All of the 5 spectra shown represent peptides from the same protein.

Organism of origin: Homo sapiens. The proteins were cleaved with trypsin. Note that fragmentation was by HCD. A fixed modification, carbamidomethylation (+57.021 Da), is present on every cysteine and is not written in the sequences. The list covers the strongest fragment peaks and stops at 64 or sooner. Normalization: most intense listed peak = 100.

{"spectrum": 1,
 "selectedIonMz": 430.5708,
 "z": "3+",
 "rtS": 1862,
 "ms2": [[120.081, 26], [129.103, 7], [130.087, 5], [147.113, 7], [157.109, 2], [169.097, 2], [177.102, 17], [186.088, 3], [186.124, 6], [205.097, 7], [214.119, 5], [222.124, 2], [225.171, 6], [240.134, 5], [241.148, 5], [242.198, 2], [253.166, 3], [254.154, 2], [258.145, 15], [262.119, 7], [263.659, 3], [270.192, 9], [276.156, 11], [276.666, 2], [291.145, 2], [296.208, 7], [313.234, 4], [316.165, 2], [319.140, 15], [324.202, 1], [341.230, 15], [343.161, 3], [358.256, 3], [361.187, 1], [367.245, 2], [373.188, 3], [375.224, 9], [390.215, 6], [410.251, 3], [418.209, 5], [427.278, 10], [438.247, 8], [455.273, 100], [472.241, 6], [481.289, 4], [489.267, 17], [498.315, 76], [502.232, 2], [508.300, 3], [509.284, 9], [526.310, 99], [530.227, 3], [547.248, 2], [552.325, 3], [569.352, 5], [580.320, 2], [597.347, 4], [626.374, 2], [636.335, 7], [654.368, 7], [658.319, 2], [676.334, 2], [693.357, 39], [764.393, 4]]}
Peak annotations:
m/z 120.081: immonium F
m/z 129.103: y1-H2O+
m/z 130.087: y1-NH3+
m/z 147.113: y1+
m/z 177.102: GF-CO internal
m/z 186.088: AN internal
m/z 186.124: NV-CO internal
m/z 205.097: GF internal
m/z 214.119: NV internal
m/z 242.198: a2+
m/z 253.166: b2-NH3+
m/z 258.145: y2-H2O+
m/z 262.119: FN internal
m/z 263.659: b5++
m/z 270.192: b2+
m/z 276.156: y2+
m/z 313.234: a3+
m/z 319.140: GFN internal
m/z 324.202: b3-NH3+
m/z 341.230: b3+
m/z 343.161: NVE internal
m/z 361.187: FNV internal
m/z 375.224: y3+
m/z 418.209: GFNV internal
m/z 427.278: a4+
m/z 438.247: b4-NH3+
m/z 455.273: b4+
m/z 472.241: y4-NH3+
m/z 489.267: y4+
m/z 498.315: a5+
m/z 508.300: b5-H2O+
m/z 509.284: b5-NH3+
m/z 526.310: b5+
m/z 569.352: a6+
m/z 580.320: b6-NH3+
m/z 597.347: b6+
m/z 626.374: a7+
m/z 636.335: y5+
m/z 654.368: b7+
m/z 676.334: y6-NH3+
m/z 693.357: y6+
m/z 764.393: y7+
Interpretation: RLANAAGFNVEK
Chance of being right: 99%

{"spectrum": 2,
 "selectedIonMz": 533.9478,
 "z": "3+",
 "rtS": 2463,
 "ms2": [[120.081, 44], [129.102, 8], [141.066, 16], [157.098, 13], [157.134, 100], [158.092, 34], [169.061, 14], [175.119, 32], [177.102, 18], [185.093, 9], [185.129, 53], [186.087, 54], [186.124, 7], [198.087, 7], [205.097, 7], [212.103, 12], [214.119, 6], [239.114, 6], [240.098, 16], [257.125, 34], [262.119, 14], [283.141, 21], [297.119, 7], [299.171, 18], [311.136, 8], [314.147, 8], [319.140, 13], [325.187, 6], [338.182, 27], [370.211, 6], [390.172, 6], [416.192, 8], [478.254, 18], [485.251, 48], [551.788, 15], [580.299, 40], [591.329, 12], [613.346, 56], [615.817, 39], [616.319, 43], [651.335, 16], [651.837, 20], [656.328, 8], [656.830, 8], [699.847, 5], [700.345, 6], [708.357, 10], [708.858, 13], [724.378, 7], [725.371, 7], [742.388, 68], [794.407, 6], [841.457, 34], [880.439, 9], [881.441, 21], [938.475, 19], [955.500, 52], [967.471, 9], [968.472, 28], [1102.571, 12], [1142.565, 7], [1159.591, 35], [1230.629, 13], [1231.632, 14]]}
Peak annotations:
m/z 120.081: immonium F
m/z 157.134: a2+
m/z 158.092: y1-NH3+
m/z 175.119: y1+
m/z 177.102: GF-CO internal
m/z 185.129: b2+
m/z 186.087: AN internal
m/z 186.124: NV-CO internal
m/z 205.097: GF internal
m/z 214.119: NV internal
m/z 257.125: ANA internal
m/z 262.119: FN internal
m/z 299.171: b3+
m/z 314.147: NAAG internal
m/z 319.140: GFN internal
m/z 338.182: y2+
m/z 370.211: b4+
m/z 478.254: y7++
m/z 485.251: y3+
m/z 551.788: y8++
m/z 580.299: y9++
m/z 613.346: y4+
m/z 615.817: y10++
m/z 616.319: y10++ 13C
m/z 651.335: y11++
m/z 651.837: y11++ 13C
m/z 699.847: y12-NH3++
m/z 700.345: y12-NH3++ 13C
m/z 708.357: y12++
m/z 708.858: y12++ 13C
m/z 724.378: y5-H2O+
m/z 742.388: y5+
m/z 841.457: y6+
m/z 938.475: y7-NH3+
m/z 955.500: y7+
m/z 1102.571: y8+
m/z 1142.565: y9-NH3+
m/z 1159.591: y9+
m/z 1230.629: y10+
m/z 1231.632: y10+ 13C
Interpretation: LANAAGFNVEKFYR
Chance of being right: 99%

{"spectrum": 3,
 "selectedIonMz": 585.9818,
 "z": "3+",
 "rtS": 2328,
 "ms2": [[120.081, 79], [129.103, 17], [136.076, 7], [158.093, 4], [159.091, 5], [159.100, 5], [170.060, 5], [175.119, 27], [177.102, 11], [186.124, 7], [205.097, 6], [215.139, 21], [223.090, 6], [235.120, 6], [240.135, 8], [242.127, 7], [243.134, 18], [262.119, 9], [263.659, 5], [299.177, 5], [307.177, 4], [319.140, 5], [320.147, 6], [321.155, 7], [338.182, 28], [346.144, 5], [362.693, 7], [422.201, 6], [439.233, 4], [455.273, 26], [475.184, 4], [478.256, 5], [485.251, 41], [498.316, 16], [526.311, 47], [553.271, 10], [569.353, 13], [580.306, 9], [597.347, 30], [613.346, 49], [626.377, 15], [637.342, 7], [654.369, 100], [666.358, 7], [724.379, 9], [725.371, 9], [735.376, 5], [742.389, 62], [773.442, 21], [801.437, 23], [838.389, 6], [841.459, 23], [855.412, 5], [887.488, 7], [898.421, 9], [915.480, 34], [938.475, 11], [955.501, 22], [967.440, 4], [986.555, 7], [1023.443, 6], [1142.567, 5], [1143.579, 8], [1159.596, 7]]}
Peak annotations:
m/z 120.081: immonium F
m/z 136.076: immonium Y
m/z 158.093: y1-NH3+
m/z 175.119: y1+
m/z 177.102: GF-CO internal
m/z 205.097: GF internal
m/z 262.119: FN internal
m/z 263.659: b5++
m/z 299.177: b6++
m/z 307.177: y4++
m/z 319.140: GFN internal
m/z 321.155: y2-NH3+
m/z 338.182: y2+
m/z 362.693: y5-H2O++
m/z 439.233: KFY internal
m/z 455.273: b4+
m/z 478.256: y7++
m/z 485.251: y3+
m/z 498.316: a5+
m/z 526.311: b5+
m/z 569.353: a6+
m/z 597.347: b6+
m/z 613.346: y4+
m/z 626.377: a7+
m/z 637.342: b7-NH3+
m/z 654.369: b7+
m/z 724.379: y5-H2O+
m/z 742.389: y5+
m/z 773.442: a8+
m/z 801.437: b8+
m/z 841.459: y6+
m/z 887.488: a9+
m/z 915.480: b9+
m/z 938.475: y7-NH3+
m/z 955.501: y7+
m/z 1142.567: y9-NH3+
m/z 1159.596: y9+
Interpretation: RLANAAGFNVEKFYR
Chance of being right: 99%

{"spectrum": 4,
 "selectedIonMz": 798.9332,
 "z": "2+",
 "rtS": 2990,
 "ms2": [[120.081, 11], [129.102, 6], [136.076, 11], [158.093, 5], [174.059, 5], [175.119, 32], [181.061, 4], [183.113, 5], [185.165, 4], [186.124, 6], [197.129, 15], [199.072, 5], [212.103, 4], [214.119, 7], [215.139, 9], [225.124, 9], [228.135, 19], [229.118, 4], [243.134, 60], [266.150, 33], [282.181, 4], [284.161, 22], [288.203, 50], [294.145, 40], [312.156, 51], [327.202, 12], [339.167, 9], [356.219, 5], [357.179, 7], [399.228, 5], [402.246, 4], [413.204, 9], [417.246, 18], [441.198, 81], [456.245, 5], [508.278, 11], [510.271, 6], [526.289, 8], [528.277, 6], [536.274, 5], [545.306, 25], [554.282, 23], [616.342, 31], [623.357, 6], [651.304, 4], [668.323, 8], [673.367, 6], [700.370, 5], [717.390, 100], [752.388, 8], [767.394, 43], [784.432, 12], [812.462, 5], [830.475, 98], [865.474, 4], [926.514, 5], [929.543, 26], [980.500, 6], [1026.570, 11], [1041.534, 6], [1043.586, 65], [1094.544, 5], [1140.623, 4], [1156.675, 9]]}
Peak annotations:
m/z 158.093: y1-NH3+
m/z 175.119: y1+
m/z 181.061: b2-H2O+
m/z 186.124: NV-CO internal
m/z 197.129: IT-H2O internal
m/z 199.072: b2+
m/z 214.119: NV internal
m/z 215.139: IT internal
m/z 225.124: IE-H2O internal
m/z 228.135: IN internal
m/z 243.134: IE internal
m/z 284.161: a3+
m/z 288.203: y2+
m/z 294.145: b3-H2O+
m/z 312.156: b3+
m/z 327.202: INV internal
m/z 339.167: EIN-H2O internal
m/z 356.219: IEI internal
m/z 357.179: EIN internal
m/z 413.204: a4+
m/z 417.246: y3+
m/z 441.198: b4+
m/z 456.245: EINV internal
m/z 526.289: a5+
m/z 528.277: y4-NH3+
m/z 536.274: b5-H2O+
m/z 545.306: y4+
m/z 554.282: b5+
m/z 616.342: y5+
m/z 651.304: b6-NH3+
m/z 668.323: b6+
m/z 700.370: y6-NH3+
m/z 717.390: y6+
m/z 767.394: b7+
m/z 812.462: y7-H2O+
m/z 830.475: y7+
m/z 929.543: y8+
m/z 1043.586: y9+
m/z 1156.675: y10+
Interpretation: (-17.03)-QSIEINVITAQELR
Chance of being right: 99%

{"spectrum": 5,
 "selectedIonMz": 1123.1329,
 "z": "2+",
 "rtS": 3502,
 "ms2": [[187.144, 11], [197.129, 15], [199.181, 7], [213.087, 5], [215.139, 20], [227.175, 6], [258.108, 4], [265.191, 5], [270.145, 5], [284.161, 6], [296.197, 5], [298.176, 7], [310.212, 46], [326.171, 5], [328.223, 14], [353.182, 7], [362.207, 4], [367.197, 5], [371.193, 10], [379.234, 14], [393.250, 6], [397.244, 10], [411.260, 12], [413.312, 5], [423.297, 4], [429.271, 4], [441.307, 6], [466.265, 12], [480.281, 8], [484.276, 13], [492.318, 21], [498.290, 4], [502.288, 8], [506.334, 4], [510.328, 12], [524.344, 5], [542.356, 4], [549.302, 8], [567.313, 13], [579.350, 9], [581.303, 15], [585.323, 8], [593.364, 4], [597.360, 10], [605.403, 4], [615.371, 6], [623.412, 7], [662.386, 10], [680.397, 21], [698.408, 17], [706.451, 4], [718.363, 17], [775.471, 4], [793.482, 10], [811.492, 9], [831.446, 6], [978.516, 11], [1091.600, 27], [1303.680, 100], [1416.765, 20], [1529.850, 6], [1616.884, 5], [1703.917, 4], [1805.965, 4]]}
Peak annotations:
m/z 187.144: a2+
m/z 197.129: b2-H2O+
m/z 199.181: II-CO internal
m/z 213.087: PD internal
m/z 215.139: b2+
m/z 227.175: II internal
m/z 310.212: b3-H2O+
m/z 326.171: IPD internal
m/z 328.223: b3+
m/z 411.260: SLIP internal
m/z 413.312: a4+
m/z 423.297: b4-H2O+
m/z 429.271: TIIT internal
m/z 441.307: b4+
m/z 524.344: b5-H2O+
m/z 542.356: b5+
m/z 581.303: y5+
m/z 698.408: b7-H2O+
m/z 718.363: y6+
m/z 811.492: b8-H2O+
m/z 831.446: y7+
m/z 978.516: y8+
m/z 1091.600: y9+
m/z 1303.680: y11+
m/z 1416.765: y12+
m/z 1529.850: y13+
m/z 1616.884: y14+
m/z 1703.917: y15+
Interpretation: LTIITSSLIPDIFIHGFTTR
Chance of being right: 99%

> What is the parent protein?
Purine nucleoside phosphorylase LACC1 (LACC1, Q8IV20).

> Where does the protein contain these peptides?
QSIEINVITAQELR (145-158), LTIITSSLIPDIFIHGFTTR (178-197), RLANAAGFNVEK (231-242), RLANAAGFNVEKFYR (231-245), LANAAGFNVEKFYR (232-245).

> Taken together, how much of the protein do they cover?
Of the 430 residues in the protein, the peptides cover 49, or 11%.